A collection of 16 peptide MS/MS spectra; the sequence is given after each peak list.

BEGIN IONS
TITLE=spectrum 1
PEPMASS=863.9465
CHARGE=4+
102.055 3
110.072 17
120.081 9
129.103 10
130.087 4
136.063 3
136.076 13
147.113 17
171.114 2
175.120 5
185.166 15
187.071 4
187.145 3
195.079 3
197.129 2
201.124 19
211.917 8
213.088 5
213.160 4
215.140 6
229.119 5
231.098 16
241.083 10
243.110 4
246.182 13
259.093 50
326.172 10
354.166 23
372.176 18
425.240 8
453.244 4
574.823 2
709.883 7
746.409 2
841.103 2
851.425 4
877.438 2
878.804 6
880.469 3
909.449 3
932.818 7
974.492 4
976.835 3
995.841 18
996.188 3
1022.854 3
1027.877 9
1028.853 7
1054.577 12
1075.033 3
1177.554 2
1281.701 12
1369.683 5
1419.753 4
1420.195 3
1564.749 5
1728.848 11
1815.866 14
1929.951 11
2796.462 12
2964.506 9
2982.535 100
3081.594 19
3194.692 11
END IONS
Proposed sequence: EELVGEYLNTNRDGFLLAHNISSYSLTAVVK (high, 90%)
Mods: none
Chemical formula: C154H242N40O50
Monoisotopic mass: 3451.7623 Da
Mass error: -1.6 ppm
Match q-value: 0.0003
Organism: Bacillus subtilis
Matched peaks: 2982.535 [y27+] | 259.093 [b2+] | 354.166 [b3-H2O+] | 201.124 [int(IS)] | 3081.594 [y28+] | 372.176 [b3+] | 147.113 [y1+] | 110.072 [imm(H)] | 231.098 [a2+] | 185.166 [int(LV-CO)] | 246.182 [y2+] | 136.076 [imm(Y)] | 2796.462 [y25+] | 1281.701 [y12+] | 1054.577 [y10+] | 3194.692 [y29+] | 241.083 [b2-H2O+] | 129.103 [y1-H2O+] | 2964.506 [y27-H2O+] | 120.081 [imm(F)] | 1027.877 [y28+++] | 709.883 [y13++] | 932.818 [y25+++] | 215.140 [int(LT)] | 213.160 [int(LV)] | 187.071 [int(GE)] | 130.087 [y1-NH3+] | 102.055 [a1+] | 187.145 [int(LT-CO)] | 171.114 [int(AV)] | 197.129 [int(LT-H2O)]

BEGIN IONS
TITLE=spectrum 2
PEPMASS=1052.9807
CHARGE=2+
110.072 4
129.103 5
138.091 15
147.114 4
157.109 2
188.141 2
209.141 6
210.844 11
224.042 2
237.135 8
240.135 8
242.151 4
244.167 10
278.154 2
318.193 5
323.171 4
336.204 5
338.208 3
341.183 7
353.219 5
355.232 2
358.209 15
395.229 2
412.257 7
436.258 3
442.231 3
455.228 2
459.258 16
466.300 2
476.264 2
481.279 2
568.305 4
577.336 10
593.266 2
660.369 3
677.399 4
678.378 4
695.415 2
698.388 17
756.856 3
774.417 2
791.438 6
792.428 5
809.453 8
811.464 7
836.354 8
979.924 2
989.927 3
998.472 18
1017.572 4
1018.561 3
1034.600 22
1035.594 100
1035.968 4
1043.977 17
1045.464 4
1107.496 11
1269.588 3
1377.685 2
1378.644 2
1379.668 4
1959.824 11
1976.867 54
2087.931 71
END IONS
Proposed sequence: RYGMIYVDRDNEGNGSMK (high, 90%)
Mods: none
Chemical formula: C87H137N27O30S2
Monoisotopic mass: 2103.9466 Da
Mass error: +0.1 ppm
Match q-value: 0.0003
Organism: Bacillus subtilis
Matched peaks: 998.472 [b8+] | 1043.977 [parent-H2O++] | 1107.496 [y10+] | 836.354 [y8+] | 129.103 [y1-H2O+] | 147.114 [y1+] | 1269.588 [b10+] | 756.856 [b12++] | 979.924 [b17++] | 278.154 [y2+] | 593.266 [y6+]

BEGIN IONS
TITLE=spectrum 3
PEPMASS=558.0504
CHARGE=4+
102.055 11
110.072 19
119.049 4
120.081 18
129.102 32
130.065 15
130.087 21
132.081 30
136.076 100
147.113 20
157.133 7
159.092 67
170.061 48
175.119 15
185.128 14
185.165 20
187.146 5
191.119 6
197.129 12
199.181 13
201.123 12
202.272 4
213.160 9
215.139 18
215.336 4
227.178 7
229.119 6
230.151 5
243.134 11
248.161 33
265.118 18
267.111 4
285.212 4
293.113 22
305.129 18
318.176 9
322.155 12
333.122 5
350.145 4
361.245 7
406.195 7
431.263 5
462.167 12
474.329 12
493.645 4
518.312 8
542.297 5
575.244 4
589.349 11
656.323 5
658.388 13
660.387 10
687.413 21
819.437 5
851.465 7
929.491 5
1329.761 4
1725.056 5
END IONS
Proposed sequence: WYELIVEHKEELADLITK (high, 90%)
Mods: none
Chemical formula: C104H161N23O31
Monoisotopic mass: 2228.1729 Da
Mass error: -0.2 ppm
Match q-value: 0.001
Organism: Bacillus subtilis
Matched peaks: 136.076 [imm(Y)] | 159.092 [imm(W)] | 248.161 [y2+] | 129.102 [y1-H2O+] | 130.087 [y1-NH3+] | 147.113 [y1+] | 110.072 [imm(H)] | 322.155 [a2+] | 474.329 [y4+] | 102.055 [imm(E)] | 589.349 [y5+] | 660.387 [y6+] | 406.195 [int(YEL)] | 361.245 [y3+] | 230.151 [y2-H2O+] | 350.145 [b2+]

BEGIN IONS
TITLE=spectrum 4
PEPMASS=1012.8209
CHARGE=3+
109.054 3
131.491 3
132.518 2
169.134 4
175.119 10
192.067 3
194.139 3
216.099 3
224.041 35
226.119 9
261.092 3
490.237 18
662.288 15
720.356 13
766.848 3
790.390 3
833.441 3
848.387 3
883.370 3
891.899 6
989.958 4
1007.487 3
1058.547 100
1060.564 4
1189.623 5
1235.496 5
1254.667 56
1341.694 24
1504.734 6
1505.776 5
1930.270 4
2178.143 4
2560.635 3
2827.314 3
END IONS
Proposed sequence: RAFDGDKGPNTGGMGAYSPVPQISEETVR (high, 90%)
Mods: none
Chemical formula: C129H202N38O45S
Monoisotopic mass: 3035.4407 Da
Mass error: +0.1 ppm
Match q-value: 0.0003
Organism: Bacillus subtilis
Matched peaks: 1058.547 [y9+] | 1254.667 [y11+] | 1341.694 [y12+] | 490.237 [b4+] | 662.288 [b6+] | 720.356 [y6+] | 175.119 [y1+] | 226.119 [int(PQ)] | 891.899 [b18++] | 989.958 [b20++] | 833.441 [y7+] | 848.387 [b17++] | 790.390 [b7+] | 766.848 [b16++] | 883.370 [b18-NH3++] | 216.099 [int(NT)]

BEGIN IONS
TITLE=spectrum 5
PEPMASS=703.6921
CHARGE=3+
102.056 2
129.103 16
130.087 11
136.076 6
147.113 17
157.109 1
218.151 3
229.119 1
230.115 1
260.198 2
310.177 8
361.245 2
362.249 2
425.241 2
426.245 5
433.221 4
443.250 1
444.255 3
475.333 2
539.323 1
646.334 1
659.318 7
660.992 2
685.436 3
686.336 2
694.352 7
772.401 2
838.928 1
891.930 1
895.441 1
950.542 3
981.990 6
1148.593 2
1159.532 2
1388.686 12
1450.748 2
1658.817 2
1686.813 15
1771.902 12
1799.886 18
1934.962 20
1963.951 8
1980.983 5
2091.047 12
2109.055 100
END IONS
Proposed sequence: RFEPELEEEKRNELYK (high, 90%)
Mods: none
Chemical formula: C93H145N25O31
Monoisotopic mass: 2108.0538 Da
Mass error: +0.3 ppm
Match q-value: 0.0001
Organism: Bacillus subtilis
Matched peaks: 2109.055 [parent+] | 1934.962 [y15-H2O+] | 1799.886 [b14+] | 147.113 [y1+] | 129.103 [y1-H2O+] | 1686.813 [b13+] | 1771.902 [a14+] | 130.087 [y1-NH3+] | 310.177 [y2+] | 659.318 [b5+] | 136.076 [imm(Y)] | 981.990 [b15++] | 433.221 [b3+] | 950.542 [y7+] | 102.056 [imm(E)] | 1658.817 [a13+] | 1450.748 [y11+] | 1159.532 [b9+] | 772.401 [b6+] | 891.930 [b14-NH3++] | 838.928 [y13++]

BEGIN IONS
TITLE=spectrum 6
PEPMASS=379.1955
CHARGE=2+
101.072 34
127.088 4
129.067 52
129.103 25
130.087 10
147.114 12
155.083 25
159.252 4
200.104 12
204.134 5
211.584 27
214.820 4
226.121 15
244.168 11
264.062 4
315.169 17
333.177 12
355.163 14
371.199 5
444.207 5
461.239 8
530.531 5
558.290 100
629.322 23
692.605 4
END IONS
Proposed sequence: GAAPQEGK (very high, 99%)
Mods: none
Chemical formula: C31H52N10O12
Monoisotopic mass: 756.3766 Da
Mass error: -0.2 ppm
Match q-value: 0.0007
Organism: Bacillus subtilis
Matched peaks: 558.290 [y5+] | 129.067 [b2+] | 101.072 [a2+] | 129.103 [y1-H2O+] | 629.322 [y6+] | 315.169 [y6++] | 226.121 [int(PQ)] | 355.163 [int(PQE)] | 333.177 [y3+] | 200.104 [b3+] | 147.114 [y1+] | 130.087 [y1-NH3+] | 461.239 [y4+] | 444.207 [y4-NH3+] | 204.134 [y2+]

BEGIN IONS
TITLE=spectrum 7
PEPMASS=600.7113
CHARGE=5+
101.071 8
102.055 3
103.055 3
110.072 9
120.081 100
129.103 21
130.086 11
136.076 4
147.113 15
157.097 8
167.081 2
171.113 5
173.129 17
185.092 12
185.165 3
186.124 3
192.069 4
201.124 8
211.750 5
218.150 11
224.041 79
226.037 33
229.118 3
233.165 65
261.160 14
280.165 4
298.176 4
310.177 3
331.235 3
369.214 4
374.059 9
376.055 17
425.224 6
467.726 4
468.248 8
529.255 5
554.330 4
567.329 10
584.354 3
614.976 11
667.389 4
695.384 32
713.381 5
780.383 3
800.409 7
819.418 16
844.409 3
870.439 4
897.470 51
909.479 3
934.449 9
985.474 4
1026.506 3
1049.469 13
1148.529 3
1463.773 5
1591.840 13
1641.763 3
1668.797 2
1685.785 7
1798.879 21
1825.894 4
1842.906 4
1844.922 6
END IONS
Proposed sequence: FLPSIAGKLDDPRVDVQVDDGFM(ox)HIAK (high, 90%)
Mods: oxidation on M23
Chemical formula: C134H211N35O41S
Monoisotopic mass: 2998.5222 Da
Mass error: -0.7 ppm
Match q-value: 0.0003
Organism: Bacillus subtilis
Matched peaks: 120.081 [imm(F)] | 233.165 [a2+] | 695.384 [int(PRVDVQ)] | 129.103 [y1-H2O+] | 819.418 [y7+] | 147.113 [y1+] | 261.160 [b2+] | 1049.469 [y9+] | 218.150 [y2+] | 614.976 [y16+++] | 130.086 [y1-NH3+] | 567.329 [int(PRVDV)] | 110.072 [imm(H)] | 934.449 [y8+] | 201.124 [y2-NH3+] | 101.071 [imm(Q)] | 554.330 [int(PSIAGK)] | 1842.906 [y16+] | 298.176 [int(LPS)] | 1825.894 [y16-NH3+] | 985.474 [y9-CH4SO+] | 467.726 [y8++] | 369.214 [int(PSIA)] | 280.165 [int(LPS-H2O)] | 1148.529 [y10+] | 331.235 [y3+]

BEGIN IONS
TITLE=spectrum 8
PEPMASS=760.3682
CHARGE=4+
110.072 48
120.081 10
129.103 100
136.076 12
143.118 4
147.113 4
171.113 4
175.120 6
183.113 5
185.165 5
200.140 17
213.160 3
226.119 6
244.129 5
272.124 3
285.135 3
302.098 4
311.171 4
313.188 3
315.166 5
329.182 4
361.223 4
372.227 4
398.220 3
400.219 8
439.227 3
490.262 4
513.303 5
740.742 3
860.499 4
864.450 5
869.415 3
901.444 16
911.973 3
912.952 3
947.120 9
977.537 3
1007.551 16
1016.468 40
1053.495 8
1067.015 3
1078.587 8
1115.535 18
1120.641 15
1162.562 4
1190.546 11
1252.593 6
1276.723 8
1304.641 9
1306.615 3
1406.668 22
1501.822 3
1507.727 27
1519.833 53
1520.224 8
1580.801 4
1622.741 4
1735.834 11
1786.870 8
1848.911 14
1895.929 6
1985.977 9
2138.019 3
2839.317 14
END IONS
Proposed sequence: AKDGEEYIFHLIDTPGHVDFTYEVSR (very high, 99%)
Mods: none
Chemical formula: C138H200N34O44
Monoisotopic mass: 3037.4458 Da
Mass error: -0.7 ppm
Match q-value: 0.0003
Organism: Bacillus subtilis
Matched peaks: 110.072 [imm(H)] | 1016.468 [y8+] | 1507.727 [y13+] | 1406.668 [y12+] | 1115.535 [y9+] | 200.140 [b2+] | 901.444 [y7+] | 1848.911 [y16+] | 2839.317 [y24+] | 136.076 [imm(Y)] | 1190.546 [b10+] | 1735.834 [y15+] | 120.081 [imm(F)] | 1985.977 [y17+] | 947.120 [y24+++] | 1786.870 [b16+] | 1053.495 [b9+] | 175.120 [y1+] | 1252.593 [y10+] | 244.129 [int(KD)] | 315.166 [b3+] | 183.113 [b2-NH3+] | 1622.741 [y14+] | 361.223 [y3+] | 302.098 [int(DGE)] | 490.262 [y4+] | 2138.019 [b19+] | 398.220 [int(IFH)] | 1067.015 [y18++] | 285.135 [int(FH)]

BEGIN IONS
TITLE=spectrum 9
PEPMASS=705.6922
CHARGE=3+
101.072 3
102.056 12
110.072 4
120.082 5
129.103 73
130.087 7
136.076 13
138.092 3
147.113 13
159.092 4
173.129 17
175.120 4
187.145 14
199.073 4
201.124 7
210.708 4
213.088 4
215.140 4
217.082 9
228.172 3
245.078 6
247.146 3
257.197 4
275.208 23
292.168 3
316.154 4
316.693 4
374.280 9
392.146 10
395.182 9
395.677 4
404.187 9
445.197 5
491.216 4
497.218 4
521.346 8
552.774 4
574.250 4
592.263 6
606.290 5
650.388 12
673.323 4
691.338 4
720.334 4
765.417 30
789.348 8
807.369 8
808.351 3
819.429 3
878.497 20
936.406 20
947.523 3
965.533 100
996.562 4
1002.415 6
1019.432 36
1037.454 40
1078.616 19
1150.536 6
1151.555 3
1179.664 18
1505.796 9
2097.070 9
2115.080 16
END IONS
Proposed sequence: KYGEQNSETISLDEFVKK (very high, 99%)
Mods: none
Chemical formula: C93H147N23O33
Monoisotopic mass: 2114.0532 Da
Mass error: +0.8 ppm
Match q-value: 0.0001
Organism: Bacillus subtilis
Matched peaks: 965.533 [y8+] | 129.103 [y1-H2O+] | 1037.454 [b9+] | 765.417 [y6+] | 275.208 [y2+] | 878.497 [y7+] | 936.406 [b8+] | 1078.616 [y9+] | 1179.664 [y10+] | 173.129 [int(IS-CO)] | 187.145 [int(TI-CO)] | 147.113 [y1+] | 136.076 [imm(Y)] | 650.388 [y5+] | 102.056 [imm(E)] | 392.146 [int(DEF)] | 404.187 [b7++] | 374.280 [y3+] | 217.082 [int(SE)] | 395.182 [b7-H2O++] | 807.369 [b7+] | 521.346 [y4+] | 789.348 [b7-H2O+] | 201.124 [int(IS)] | 130.087 [y1-NH3+] | 1150.536 [b10+] | 245.078 [int(DE)] | 445.197 [int(SLDE)] | 606.290 [b5+] | 120.082 [imm(F)] | 316.154 [int(SLD)] | 395.677 [b7-NH3++] | 257.197 [y2-H2O+] | 720.334 [b6+] | 199.073 [int(SE-H2O)] | 316.693 [y5-H2O++] | 491.216 [int(DEFV)] | 215.140 [int(TI)] | 228.172 [int(VK)] | 292.168 [b2+] | 819.429 [y14++] | 247.146 [int(FV)] | 101.072 [imm(Q)] | 947.523 [y8-H2O+]

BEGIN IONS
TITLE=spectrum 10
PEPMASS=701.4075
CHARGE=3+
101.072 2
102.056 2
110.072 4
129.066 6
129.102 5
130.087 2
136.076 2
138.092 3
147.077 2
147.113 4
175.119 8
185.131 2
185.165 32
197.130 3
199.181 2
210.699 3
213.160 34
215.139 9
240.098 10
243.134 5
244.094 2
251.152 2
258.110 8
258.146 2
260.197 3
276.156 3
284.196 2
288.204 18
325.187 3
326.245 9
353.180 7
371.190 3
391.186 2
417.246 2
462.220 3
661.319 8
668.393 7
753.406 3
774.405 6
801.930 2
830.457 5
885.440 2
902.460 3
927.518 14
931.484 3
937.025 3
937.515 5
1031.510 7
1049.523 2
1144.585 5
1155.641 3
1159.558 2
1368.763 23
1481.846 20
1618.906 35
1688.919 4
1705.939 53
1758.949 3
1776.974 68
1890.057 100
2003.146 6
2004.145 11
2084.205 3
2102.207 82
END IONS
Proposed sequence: VLLASHLGRPKGEVVEELR (very high, 98%)
Mods: none
Chemical formula: C93H160N28O27
Monoisotopic mass: 2101.2008 Da
Mass error: -0.0 ppm
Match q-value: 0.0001
Organism: Bacillus subtilis
Matched peaks: 1890.057 [y17+] | 2102.207 [parent+] | 1776.974 [y16+] | 1705.939 [y15+] | 1618.906 [y14+] | 213.160 [b2+] | 185.165 [a2+] | 1368.763 [y12+] | 1481.846 [y13+] | 288.204 [y2+] | 2004.145 [y18+ isotope] | 326.245 [b3+] | 215.139 [int(EL-CO)] | 175.119 [y1+] | 2003.146 [y18+] | 243.134 [int(EL)] | 110.072 [imm(H)] | 1688.919 [y15-NH3+] | 1155.641 [y10+] | 937.025 [y17-NH3++] | 1758.949 [y16-H2O+] | 102.056 [imm(E)] | 417.246 [y3+] | 251.152 [int(HL)] | 185.131 [int(LA)]

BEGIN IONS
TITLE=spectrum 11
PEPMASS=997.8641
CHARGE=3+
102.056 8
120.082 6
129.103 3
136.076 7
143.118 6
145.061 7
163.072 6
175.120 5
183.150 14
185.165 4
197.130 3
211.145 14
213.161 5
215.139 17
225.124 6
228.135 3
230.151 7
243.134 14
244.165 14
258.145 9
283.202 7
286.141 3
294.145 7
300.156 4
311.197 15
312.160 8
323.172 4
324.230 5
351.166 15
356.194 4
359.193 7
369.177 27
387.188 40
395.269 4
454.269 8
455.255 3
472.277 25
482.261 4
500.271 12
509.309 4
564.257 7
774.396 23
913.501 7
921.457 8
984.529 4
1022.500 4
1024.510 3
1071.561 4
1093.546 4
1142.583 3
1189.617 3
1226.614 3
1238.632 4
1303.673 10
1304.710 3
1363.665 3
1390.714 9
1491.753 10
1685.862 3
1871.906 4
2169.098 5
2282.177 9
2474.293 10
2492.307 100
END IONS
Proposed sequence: ELSGIPIIANINAGHTSPIATFPIGGTC[+71.0371]R (high, 90%)
Organism: Bacillus subtilis
Matched peaks: 2492.307 [y24+] | 387.188 [b4+] | 369.177 [b4-H2O+] | 472.277 [a5+] | 774.396 [y7+] | 215.139 [a2+] | 211.145 [int(IP)] | 243.134 [b2+] | 183.150 [int(IP-CO)] | 500.271 [b5+] | 1491.753 [y14+] | 1303.673 [y12+] | 2474.293 [y24-H2O+] | 2282.177 [y22+] | 258.145 [int(LSG)] | 1390.714 [y13+] | 312.160 [b3-H2O+] | 921.457 [y8+] | 102.056 [a1+] | 145.061 [int(SG)] | 359.193 [a4+] | 564.257 [y5+] | 120.082 [imm(F)] | 225.124 [b2-H2O+] | 2169.098 [y21+] | 324.230 [int(IPI)] | 175.120 [y1+] | 1093.546 [y10+] | 509.309 [int(PIIAN)] | 482.261 [b5-H2O+] | 1022.500 [y9+] | 356.194 [int(INAG)] | 228.135 [int(NI)] | 286.141 [int(TSP)] | 1189.617 [y11-NH3+] | 1685.862 [y16+]

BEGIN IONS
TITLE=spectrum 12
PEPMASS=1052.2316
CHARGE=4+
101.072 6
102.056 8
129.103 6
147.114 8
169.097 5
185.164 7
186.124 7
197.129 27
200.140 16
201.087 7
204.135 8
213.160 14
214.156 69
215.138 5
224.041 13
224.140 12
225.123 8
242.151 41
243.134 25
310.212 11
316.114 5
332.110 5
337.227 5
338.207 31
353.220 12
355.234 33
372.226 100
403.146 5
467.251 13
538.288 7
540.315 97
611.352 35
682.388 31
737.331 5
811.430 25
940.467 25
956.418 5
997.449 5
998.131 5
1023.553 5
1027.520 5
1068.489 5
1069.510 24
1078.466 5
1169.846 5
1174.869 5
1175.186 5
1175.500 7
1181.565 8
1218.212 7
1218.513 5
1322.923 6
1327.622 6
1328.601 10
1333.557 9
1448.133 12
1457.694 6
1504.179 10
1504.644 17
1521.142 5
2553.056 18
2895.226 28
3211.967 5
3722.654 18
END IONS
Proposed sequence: QLLEAESEDAIIDIINQHDKDDDEEEEEEEAAPAPAGK (high, 90%)
Mods: none
Chemical formula: C175H273N45O75
Monoisotopic mass: 4204.8932 Da
Mass error: +1.0 ppm
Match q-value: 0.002
Organism: Bacillus subtilis
Matched peaks: 372.226 [y4+] | 540.315 [y6+] | 214.156 [a2+] | 242.151 [b2+] | 611.352 [y7+] | 355.234 [b3+] | 682.388 [y8+] | 338.207 [b3-NH3+] | 243.134 [int(LE)] | 811.430 [y9+] | 940.467 [y10+] | 1069.510 [y11+] | 2553.056 [y23+] | 3722.654 [y34+] | 467.251 [b4-NH3+] | 224.140 [b2-H2O+] | 1504.179 [y27++] | 1333.557 [y24++] | 147.114 [y1+] | 204.135 [y2+] | 1181.565 [b11-H2O+] | 225.123 [b2-NH3+] | 102.056 [imm(E)] | 201.087 [int(EA)] | 186.124 [y2-H2O+] | 1175.500 [b30+++] | 538.288 [b5-NH3+] | 129.103 [y1-H2O+] | 1327.622 [y13+] | 101.072 [a1+] | 1068.489 [b10-H2O+] | 215.138 [int(LE-CO)] | 997.449 [b9-H2O+] | 316.114 [int(EDA)] | 403.146 [int(SEDA)] | 1174.869 [y32+++] | 169.097 [int(AP)] | 337.227 [b3-H2O+] | 332.110 [int(SED)]

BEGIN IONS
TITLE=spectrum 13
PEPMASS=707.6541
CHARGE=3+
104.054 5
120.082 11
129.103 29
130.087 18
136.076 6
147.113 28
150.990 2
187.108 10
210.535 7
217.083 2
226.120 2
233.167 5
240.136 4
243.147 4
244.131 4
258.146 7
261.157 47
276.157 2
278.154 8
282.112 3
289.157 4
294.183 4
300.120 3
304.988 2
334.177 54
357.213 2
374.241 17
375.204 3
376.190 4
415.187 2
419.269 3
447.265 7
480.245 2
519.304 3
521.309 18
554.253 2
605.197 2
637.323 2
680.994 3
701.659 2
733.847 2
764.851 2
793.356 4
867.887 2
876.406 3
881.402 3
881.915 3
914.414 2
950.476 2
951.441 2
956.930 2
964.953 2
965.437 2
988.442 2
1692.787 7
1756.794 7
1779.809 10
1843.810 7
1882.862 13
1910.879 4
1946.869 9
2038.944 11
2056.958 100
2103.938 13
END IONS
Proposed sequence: RYGM(ox)IYVDRDNEGNGSMK (high, 90%)
Mods: oxidation on M4
Chemical formula: C87H137N27O31S2
Monoisotopic mass: 2119.9415 Da
Mass error: -0.5 ppm
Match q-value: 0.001
Organism: Bacillus subtilis
Matched peaks: 129.103 [y1-H2O+] | 147.113 [y1+] | 130.087 [y1-NH3+] | 1779.809 [b16-CH4SO+] | 1946.869 [y17-H2O+] | 278.154 [y2+] | 1843.810 [b16+] | 1692.787 [b15-CH4SO+] | 1756.794 [b15+] | 136.076 [imm(Y)] | 104.054 [imm(M)] | 793.356 [b13++] | 637.323 [b5+] | 554.253 [y10++] | 950.476 [b8-CH4SO+] | 764.851 [b12++] | 701.659 [parent-H2O+++]

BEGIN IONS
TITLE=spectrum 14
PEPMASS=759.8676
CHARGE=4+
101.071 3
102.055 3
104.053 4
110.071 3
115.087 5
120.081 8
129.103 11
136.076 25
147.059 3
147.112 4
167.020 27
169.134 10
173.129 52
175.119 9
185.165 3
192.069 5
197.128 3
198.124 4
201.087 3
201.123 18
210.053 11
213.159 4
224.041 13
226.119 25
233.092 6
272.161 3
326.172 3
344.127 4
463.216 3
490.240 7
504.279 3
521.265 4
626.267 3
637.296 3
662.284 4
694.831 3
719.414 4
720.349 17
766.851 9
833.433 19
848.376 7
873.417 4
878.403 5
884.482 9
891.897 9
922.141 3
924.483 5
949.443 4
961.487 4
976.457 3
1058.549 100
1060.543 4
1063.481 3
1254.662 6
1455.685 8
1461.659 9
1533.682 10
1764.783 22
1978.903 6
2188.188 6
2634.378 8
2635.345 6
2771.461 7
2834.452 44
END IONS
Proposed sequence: RAFDGDKGPNTGGMGAYSPVPQISEETVR (high, 90%)
Mods: none
Chemical formula: C129H202N38O45S
Monoisotopic mass: 3035.4407 Da
Mass error: +0.2 ppm
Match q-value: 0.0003
Organism: Bacillus subtilis
Matched peaks: 1058.549 [y9+] | 173.129 [int(IS-CO)] | 136.076 [imm(Y)] | 226.119 [int(PQ)] | 1764.783 [b18-H2O+] | 833.433 [y7+] | 201.123 [int(IS)] | 720.349 [y6+] | 169.134 [int(PV-CO)] | 766.851 [b16++] | 1461.659 [b15+] | 175.119 [y1+] | 891.897 [b18++] | 120.081 [imm(F)] | 848.376 [b17++] | 490.240 [b4+] | 1254.662 [y11+] | 1978.903 [b20+] | 104.053 [imm(M)] | 198.124 [int(PQ-CO)] | 662.284 [b6+] | 521.265 [y9-NH3++] | 961.487 [y8+] | 873.417 [y16-H2O++] | 101.071 [imm(Q)] | 197.128 [int(PV)] | 637.296 [b13++] | 102.055 [imm(E)] | 504.279 [y4+]

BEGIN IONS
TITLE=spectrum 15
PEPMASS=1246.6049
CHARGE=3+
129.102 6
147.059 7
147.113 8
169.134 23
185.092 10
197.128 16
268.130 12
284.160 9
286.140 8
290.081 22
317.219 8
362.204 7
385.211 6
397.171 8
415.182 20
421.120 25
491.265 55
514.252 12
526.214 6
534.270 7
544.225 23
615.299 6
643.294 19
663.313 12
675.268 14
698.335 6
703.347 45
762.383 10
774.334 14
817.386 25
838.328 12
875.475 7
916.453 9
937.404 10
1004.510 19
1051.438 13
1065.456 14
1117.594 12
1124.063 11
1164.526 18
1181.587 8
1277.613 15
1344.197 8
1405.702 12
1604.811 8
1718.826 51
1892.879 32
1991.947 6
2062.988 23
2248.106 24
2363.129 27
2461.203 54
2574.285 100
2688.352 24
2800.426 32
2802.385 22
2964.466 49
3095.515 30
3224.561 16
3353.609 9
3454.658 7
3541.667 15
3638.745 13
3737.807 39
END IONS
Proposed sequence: VPSTEEMYNIIVDALAVC[+71.0371]PTDRFWVNPDC[+71.0371]GLK (high, 90%)
Organism: Bacillus subtilis
Matched peaks: 2574.285 [y22+] | 491.265 [y4+] | 2461.203 [y21+] | 1718.826 [y14+] | 2964.466 [y25+] | 703.347 [y6+] | 3737.807 [parent+] | 1892.879 [y15+] | 3095.515 [y26+] | 817.386 [y7+] | 544.225 [int(PSTEE)] | 169.134 [a2+] | 2062.988 [y17+] | 290.081 [int(DC[+71.0371])] | 415.182 [int(PSTE)] | 643.294 [b6+] | 1164.526 [b10+] | 197.128 [b2+] | 3224.561 [y27+] | 3541.667 [y30+] | 1277.613 [b11+] | 675.268 [int(PSTEEM)] | 774.334 [b7+] | 3638.745 [y31+] | 1051.438 [b9+] | 514.252 [b5+] | 1405.702 [y11+] | 268.130 [int(PST-H2O)] | 1124.063 [y19++] | 937.404 [b8+] | 185.092 [int(PS)] | 284.160 [b3+] | 3353.609 [y28+] | 916.453 [y8+] | 147.113 [y1+] | 286.140 [int(PST)] | 317.219 [y3+] | 1344.197 [y23++] | 3454.658 [y29+] | 385.211 [b4+] | 1991.947 [y16+] | 129.102 [y1-H2O+] | 615.299 [a6+]

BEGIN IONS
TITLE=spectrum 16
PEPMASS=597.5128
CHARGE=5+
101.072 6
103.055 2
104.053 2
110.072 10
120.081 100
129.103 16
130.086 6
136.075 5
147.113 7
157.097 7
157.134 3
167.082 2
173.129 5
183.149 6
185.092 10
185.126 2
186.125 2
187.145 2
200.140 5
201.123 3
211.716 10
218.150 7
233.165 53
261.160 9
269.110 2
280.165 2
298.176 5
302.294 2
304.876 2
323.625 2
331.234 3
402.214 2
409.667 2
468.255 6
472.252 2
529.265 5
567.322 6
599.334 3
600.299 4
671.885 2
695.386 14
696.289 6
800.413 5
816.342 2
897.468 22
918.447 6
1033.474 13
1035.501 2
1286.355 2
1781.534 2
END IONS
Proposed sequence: FLPSIAGKLDDPRVDVQVDDGFMHIAK (high, 90%)
Mods: none
Chemical formula: C134H211N35O40S
Monoisotopic mass: 2982.5273 Da
Mass error: +0.1 ppm
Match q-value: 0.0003
Organism: Bacillus subtilis
Matched peaks: 120.081 [imm(F)] | 233.165 [a2+] | 129.103 [y1-H2O+] | 695.386 [int(PRVDVQ)] | 1033.474 [y9+] | 110.072 [imm(H)] | 185.092 [int(PS)] | 261.160 [b2+] | 157.097 [int(PS-CO)] | 218.150 [y2+] | 147.113 [y1+] | 918.447 [y8+] | 567.322 [int(PRVDV)] | 468.255 [int(DPRV)] | 101.072 [imm(Q)] | 130.086 [y1-NH3+] | 298.176 [int(LPS)] | 200.140 [y2-H2O+] | 201.123 [y2-NH3+] | 599.334 [y5+] | 331.234 [y3+] | 280.165 [int(LPS-H2O)] | 167.082 [int(PS-H2O)] | 186.125 [int(GK)] | 104.053 [imm(M)] | 402.214 [y7++]

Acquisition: Species sampled: Bacillus subtilis subsp. subtilis str. 168. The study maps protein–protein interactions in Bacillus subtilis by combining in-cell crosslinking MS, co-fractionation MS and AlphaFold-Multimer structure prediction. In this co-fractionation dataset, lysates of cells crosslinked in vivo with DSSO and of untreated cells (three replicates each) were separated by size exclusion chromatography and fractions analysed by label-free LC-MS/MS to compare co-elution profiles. B. subtilis 168 cells crosslinked in cell with DSSO or untreated, lysed, native size-exclusion co-fractionation, trypsin digestion, C18 cleanup; label-free LC-MS/MS on Q Exactive HF with Ultimate 3000, 90 min gradient; MaxQuant peak lists. The digest was prepared with trypsin.